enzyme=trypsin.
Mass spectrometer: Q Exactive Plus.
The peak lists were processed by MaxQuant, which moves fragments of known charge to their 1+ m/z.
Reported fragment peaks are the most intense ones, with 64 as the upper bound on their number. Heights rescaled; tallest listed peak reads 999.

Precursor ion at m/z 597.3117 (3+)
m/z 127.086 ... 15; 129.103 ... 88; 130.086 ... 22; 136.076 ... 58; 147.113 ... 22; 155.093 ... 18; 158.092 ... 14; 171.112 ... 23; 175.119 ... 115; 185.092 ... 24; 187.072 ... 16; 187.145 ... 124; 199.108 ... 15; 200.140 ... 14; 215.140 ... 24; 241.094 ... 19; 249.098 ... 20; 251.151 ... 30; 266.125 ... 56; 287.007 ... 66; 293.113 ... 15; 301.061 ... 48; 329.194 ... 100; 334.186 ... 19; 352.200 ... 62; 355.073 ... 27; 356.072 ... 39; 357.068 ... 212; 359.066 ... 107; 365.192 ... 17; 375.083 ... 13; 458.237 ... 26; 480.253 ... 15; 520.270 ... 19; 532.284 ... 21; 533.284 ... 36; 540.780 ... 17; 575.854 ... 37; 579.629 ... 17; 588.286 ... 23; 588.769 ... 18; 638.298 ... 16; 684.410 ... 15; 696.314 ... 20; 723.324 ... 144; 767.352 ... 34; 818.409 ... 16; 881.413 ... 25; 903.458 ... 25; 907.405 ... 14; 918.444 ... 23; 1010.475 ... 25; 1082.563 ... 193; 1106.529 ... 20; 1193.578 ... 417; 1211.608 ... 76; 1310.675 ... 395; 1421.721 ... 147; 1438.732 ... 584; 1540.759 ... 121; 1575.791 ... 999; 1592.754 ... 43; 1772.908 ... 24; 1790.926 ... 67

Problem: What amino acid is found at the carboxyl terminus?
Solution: Residue: arginine (R).

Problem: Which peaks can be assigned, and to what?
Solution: y1 = 175.119; y3 = 329.194; y4 = 458.237; y9 = 1082.563; y10 = 1211.608; y11 = 1310.675; y12 = 1438.732; y13 = 1575.791; b2 = 215.140; b3 = 352.200; b4 = 480.253; y1-NH3 = 158.092; b3-H2O = 334.186; a2 = 187.145; int(LH) = 251.151; int(HQ) = 266.125; int(HQV) = 365.192

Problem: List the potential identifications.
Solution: TLHQVEPLREEEPGR
Match confidence: very strong, 99%

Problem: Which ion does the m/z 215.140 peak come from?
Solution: The ion b2 accounts for m/z 215.140: the first 2 residues (TL), charge 1+.

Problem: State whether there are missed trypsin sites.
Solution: It contains 1, located after R9.

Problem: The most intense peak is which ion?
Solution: m/z 1575.791 represents y13, namely the last 13 residues (HQVEPLREEEPGR), charge 1+.